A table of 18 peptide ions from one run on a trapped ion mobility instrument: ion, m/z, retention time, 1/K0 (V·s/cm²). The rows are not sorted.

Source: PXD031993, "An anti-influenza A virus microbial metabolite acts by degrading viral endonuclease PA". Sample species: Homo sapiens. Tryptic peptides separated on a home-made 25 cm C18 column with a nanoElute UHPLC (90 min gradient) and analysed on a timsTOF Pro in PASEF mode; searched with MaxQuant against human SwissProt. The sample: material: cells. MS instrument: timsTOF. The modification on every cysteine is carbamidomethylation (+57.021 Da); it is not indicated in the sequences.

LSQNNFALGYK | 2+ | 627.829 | 38.5 min | 0.940
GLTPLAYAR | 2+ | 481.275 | 40.1 min | 0.850
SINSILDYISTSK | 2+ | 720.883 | 74.7 min | 1.003
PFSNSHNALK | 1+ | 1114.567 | 8.8 min | 1.137
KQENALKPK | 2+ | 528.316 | 6.4 min | 0.892
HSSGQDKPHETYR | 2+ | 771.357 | 6.2 min | 1.017
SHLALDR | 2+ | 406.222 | 10.3 min | 0.775
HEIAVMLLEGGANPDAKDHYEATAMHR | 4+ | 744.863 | 44.1 min | 1.027
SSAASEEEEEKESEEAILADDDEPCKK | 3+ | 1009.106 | 32.2 min | 1.184
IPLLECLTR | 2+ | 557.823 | 64.4 min | 0.886
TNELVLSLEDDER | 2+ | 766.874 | 54.9 min | 1.057
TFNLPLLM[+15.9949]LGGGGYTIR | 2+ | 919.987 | 85.3 min | 1.134
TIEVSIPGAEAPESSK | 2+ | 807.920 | 46.4 min | 1.053
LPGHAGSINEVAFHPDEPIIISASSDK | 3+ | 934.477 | 55.9 min | 1.077
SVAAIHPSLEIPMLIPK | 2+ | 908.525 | 76.9 min | 1.188
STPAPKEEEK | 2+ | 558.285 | 9.2 min | 0.904
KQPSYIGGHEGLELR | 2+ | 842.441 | 27.1 min | 1.083
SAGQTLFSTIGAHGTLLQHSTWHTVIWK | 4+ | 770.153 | 70.3 min | 0.991